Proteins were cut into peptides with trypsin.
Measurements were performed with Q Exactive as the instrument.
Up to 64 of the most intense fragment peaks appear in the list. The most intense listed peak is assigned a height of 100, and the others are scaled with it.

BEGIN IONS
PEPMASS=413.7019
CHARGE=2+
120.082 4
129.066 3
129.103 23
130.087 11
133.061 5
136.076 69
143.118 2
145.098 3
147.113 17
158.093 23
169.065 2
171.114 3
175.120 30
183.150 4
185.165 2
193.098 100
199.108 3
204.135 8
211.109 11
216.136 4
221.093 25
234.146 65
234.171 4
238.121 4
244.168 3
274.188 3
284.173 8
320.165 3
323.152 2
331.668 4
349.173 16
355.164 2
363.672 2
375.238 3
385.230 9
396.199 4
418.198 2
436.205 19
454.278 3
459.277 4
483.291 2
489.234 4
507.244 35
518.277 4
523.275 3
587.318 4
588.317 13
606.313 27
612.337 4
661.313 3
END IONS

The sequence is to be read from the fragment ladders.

Neutral precursor mass: 825.389 Da, from m/z 413.7019 at charge 2+.

With water plus a proton (19.018) as the starting point, the y ladder from the C-terminus reads:
y1 147.113: +128.095 = K
y2 234.146: +87.033 = S
y3 349.173: +115.027 = perhaps D
y4 436.205: +87.032 = S
y5 507.244: +71.039 = A
y6 606.313: +99.069 = V
MH+ minus the last y ion: 220.08 = perhaps G + Y (order unknown)

b series, read from the N-terminus, beginning at a proton (1.007):
b2 221.093: +220.086 = perhaps G + Y (order unknown)
b3 320.165: +99.072 = V

Partial sequence: [220.086]VAS[115.027]SK.

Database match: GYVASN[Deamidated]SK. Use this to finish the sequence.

Gap 220.086 -> GY (220.085)
Gap 115.027 -> N[Deamidated] (115.027)
Total: 825.387 Da calculated, 825.389 Da from the precursor.

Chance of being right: 99%
Fragment matches: a2 = 193.10; imm Y = 136.08; y2 = 234.15; y5 = 507.24; y6 = 606.31; b2 = 221.09; y1-H2O = 129.10; y4 = 436.21; y1 = 147.11; y3 = 349.17; y1-NH3 = 130.09; y5-H2O = 489.23; y2-H2O = 216.14; internal VA = 171.11; b3 = 320.17; internal VA-CO = 143.12; y4-H2O = 418.20